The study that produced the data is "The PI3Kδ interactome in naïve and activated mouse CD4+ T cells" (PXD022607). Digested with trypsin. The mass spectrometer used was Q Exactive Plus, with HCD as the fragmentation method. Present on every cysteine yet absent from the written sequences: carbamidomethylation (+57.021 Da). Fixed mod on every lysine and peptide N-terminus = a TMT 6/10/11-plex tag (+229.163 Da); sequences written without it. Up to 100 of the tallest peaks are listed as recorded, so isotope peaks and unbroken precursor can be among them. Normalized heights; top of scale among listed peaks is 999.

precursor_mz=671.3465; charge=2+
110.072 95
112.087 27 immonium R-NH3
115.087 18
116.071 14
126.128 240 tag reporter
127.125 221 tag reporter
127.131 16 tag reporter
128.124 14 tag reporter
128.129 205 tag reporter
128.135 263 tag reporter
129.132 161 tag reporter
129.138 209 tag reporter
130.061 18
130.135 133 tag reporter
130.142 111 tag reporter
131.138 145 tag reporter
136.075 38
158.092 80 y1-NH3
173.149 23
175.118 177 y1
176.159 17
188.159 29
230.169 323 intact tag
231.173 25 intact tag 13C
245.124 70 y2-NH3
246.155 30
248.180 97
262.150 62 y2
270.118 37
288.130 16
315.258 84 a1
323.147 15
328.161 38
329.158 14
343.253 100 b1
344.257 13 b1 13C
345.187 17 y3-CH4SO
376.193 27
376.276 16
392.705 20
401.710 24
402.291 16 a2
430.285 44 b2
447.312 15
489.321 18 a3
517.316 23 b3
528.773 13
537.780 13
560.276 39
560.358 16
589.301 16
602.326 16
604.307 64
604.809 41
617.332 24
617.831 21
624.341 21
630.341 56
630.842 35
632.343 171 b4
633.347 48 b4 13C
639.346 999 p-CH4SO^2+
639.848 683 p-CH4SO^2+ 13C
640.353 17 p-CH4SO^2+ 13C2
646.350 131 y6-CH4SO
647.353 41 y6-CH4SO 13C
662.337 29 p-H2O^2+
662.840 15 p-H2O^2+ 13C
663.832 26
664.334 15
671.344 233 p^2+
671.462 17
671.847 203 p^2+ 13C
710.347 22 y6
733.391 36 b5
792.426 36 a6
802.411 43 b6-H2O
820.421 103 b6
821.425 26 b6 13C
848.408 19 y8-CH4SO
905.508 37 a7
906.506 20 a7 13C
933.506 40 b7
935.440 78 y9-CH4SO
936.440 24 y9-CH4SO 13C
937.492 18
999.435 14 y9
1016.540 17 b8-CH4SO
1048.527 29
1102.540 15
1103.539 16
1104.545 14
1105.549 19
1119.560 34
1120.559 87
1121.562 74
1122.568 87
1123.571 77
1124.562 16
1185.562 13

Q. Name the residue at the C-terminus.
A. Arginine, written R.

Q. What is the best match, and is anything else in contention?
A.
  LSSDTSLM(+15.99)SR (very strong)

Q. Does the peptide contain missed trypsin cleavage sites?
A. The peptide contains none.